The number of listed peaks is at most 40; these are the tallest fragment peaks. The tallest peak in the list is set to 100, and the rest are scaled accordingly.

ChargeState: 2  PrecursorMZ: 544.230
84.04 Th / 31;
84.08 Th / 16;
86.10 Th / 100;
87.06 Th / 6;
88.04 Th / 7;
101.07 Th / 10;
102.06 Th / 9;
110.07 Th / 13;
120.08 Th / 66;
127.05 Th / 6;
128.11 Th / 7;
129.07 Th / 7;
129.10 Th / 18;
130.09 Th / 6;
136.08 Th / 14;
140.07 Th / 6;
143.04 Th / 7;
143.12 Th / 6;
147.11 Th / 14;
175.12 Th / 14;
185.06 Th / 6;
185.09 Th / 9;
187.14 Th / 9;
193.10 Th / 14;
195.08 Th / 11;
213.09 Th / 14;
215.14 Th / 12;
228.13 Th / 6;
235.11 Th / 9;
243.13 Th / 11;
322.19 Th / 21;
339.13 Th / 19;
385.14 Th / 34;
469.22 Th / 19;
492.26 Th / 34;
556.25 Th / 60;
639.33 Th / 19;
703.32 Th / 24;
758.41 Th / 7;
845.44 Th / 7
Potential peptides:
* (-17.03)-QTGDFSM(+15.99)FR: near certain
Mods: cyclisation to pyroglutamate on the N-terminus and oxidation on M7; Molecular formula: C47H66N12O16S; Backbone bonds with an ion: 6 of 8; Neutral mass: 1086.445 Da
Fragment matches: 120.08 is immonium F, 556.25 is y4, 492.26 is y4-CH4SO, 385.14 is b4, 84.04 is a1, 703.32 is y5, 322.19 is y2, 639.33 is y5-CH4SO, 469.22 is y3, 175.12 is y1, 213.09 is b2, 195.08 is b2-H2O, 101.07 is immonium Q, 235.11 is internal FS, 185.09 is a2, 88.04 is immonium D

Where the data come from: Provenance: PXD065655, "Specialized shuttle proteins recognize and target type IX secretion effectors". The analysed material came from Flavobacterium johnsoniae. The sample: strain: CJ1827 (streptomycin-resistant derivative of ATCC 17061); material: cell lysate; medium: Casitone Yeast Extract (CYE); extract: anti-GFP co-immunoprecipitation after DSSO cross-linking. The digesting enzyme was trypsin. The measurements were made on Q Exactive Plus. Processing: isotope clusters collapsed and converted to charge 1; other peaks left as measured.